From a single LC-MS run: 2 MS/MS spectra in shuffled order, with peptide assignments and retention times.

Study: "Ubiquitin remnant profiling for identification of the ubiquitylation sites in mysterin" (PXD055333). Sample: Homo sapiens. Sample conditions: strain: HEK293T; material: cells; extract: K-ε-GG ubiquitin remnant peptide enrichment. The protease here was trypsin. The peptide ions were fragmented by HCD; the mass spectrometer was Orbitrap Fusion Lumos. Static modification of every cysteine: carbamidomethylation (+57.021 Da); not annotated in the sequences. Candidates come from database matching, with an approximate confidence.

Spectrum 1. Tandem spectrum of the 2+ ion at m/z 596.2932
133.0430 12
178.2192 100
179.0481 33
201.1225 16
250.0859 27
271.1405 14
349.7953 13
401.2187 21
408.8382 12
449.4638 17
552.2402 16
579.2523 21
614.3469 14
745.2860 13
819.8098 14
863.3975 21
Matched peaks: C(cam) immonium at 133.04 | y1 at 179.05 | b2 at 201.12 | y2 at 250.09 | y4 at 579.25 | y7 at 863.40
Best match: ISQGNISK[GG]AC (confidence 0.99)
Eluted at 40.2 min

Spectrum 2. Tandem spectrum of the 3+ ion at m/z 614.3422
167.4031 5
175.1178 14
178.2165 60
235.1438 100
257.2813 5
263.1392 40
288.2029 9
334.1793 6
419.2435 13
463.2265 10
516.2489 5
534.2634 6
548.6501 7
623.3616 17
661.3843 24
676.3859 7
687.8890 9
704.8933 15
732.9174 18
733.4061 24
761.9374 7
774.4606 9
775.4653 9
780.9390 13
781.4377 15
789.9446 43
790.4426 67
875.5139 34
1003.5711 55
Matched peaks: y1 at 175.12 | a2 at 235.14 | b2 at 263.14 | y2 at 288.20 | int LGY at 334.18 | y3 at 419.24 | int YK[GG]Q at 534.26 | y8^2+ at 623.36 | y4 at 661.38 | y9^2+ at 704.89 | y10^2+ at 733.41 | y5 at 774.46 | y11-18^2+ at 780.94 | y11-17^2+ at 781.44 | y11^2+ at 789.94 | y11^2+ 13C at 790.44 | y6 at 875.51 | y7 at 1003.57
Best match: YVLGYK[GG]QTLK[GG]MIR (confidence 0.85); else something unlisted (confidence 0.15)
Eluted at 64.3 min